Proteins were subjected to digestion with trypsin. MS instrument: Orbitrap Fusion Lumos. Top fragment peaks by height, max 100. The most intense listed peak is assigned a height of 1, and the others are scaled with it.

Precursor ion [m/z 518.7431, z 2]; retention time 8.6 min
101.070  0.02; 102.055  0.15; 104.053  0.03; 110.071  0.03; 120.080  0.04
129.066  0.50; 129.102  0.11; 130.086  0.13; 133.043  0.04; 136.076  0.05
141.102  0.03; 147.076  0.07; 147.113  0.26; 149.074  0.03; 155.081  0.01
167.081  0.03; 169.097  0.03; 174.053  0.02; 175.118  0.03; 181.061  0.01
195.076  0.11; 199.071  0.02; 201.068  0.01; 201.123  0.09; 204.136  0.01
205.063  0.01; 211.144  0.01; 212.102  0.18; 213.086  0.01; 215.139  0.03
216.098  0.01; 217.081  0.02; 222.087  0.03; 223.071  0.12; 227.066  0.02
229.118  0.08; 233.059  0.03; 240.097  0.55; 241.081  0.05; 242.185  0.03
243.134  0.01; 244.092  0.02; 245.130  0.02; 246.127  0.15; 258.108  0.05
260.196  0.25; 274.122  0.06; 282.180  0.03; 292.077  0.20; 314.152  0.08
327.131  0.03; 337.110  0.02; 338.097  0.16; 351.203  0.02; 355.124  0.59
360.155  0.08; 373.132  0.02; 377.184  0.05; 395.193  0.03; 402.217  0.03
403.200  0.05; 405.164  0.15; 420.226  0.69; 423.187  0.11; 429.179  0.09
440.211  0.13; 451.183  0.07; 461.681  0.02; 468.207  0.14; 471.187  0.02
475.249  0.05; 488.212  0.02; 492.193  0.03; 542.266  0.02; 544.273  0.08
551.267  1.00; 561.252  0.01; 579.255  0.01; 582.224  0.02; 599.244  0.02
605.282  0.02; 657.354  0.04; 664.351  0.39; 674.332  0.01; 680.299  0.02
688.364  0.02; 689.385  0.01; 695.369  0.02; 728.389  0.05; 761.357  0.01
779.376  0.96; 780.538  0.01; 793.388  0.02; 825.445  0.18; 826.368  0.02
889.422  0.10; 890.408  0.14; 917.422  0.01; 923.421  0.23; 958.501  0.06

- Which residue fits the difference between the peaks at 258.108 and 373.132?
  Peak-to-peak difference 115.024; matches aspartate (D), residue mass 115.027.

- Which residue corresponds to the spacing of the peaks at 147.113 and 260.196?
  A difference of 113.083 is observed; it matches leucine or isoleucine (L/I), residue mass 113.084.

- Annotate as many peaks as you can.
    147.11 y1
  260.20 y2
  420.23 y3
  551.27 y4
  664.35 y5
  779.38 y6
  258.11 b2
  373.13 b3
  129.10 y1-H2O
  130.09 y1-NH3
  242.19 y2-H2O
  402.22 y3-H2O
  403.20 y3-NH3
  889.42 y7-H2O
  890.41 y7-NH3
  240.10 b2-H2O
  241.08 b2-NH3
  355.12 b3-H2O
  468.21 b4-H2O
  599.24 b5-H2O
  102.06 a1
  201.12 int(DL-CO)
  216.10 int(QD-CO)
  229.12 int(DL)
  244.09 int(QD)
  245.13 int(LM)
  246.13 int(C[Carbamidomethyl]I-CO)
  274.12 int(C[Carbamidomethyl]I)
  292.08 int(MC[Carbamidomethyl])
  360.16 int(DLM)
  405.16 int(LMC[Carbamidomethyl])
  488.21 int(QDLM)
  101.07 Imm-Q
  104.05 Imm-M
  133.04 Imm-C(cam)

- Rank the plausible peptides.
  EQDLMC[Carbamidomethyl]IK (almost certain, 99%)

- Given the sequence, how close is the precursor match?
  Theoretical m/z = 518.7437, thus error = -1.2 ppm.

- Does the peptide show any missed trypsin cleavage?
  Missed cleavages: none.